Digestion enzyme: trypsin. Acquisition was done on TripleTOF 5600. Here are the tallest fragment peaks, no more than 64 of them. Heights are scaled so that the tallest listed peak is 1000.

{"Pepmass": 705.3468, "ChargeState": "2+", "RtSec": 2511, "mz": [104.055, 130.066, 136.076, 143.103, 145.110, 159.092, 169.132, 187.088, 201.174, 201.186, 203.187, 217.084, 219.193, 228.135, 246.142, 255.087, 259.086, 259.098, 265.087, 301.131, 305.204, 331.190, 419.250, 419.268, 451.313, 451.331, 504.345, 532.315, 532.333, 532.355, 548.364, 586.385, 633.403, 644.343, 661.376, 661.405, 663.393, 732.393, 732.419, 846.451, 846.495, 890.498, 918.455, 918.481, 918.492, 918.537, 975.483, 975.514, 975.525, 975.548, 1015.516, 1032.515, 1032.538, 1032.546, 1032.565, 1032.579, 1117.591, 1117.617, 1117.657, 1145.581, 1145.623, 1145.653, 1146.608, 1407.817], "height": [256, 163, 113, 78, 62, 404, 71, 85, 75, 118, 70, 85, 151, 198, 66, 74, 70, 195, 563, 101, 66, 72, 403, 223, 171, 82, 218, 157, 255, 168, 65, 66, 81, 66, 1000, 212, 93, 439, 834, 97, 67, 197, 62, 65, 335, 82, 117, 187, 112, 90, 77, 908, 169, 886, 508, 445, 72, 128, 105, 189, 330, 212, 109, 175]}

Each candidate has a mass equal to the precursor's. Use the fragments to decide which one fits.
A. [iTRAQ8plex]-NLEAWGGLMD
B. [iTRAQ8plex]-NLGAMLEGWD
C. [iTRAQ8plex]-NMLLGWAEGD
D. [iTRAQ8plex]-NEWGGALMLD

A, [iTRAQ8plex]-NLEAWGGLMD.

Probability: 0.99
Identified fragments:
mz,ion
661.376,b3+
732.419,b4+
265.087,y2+
159.092,imm(W)
419.250,b1+
918.492,b5+
1145.623,b8+
104.055,imm(M)
532.333,b2+
504.345,a2+
228.135,int. GGL
890.498,a5+
1032.538,b7+
975.525,b6+
301.131,int. WGG
1015.516,b7-NH3+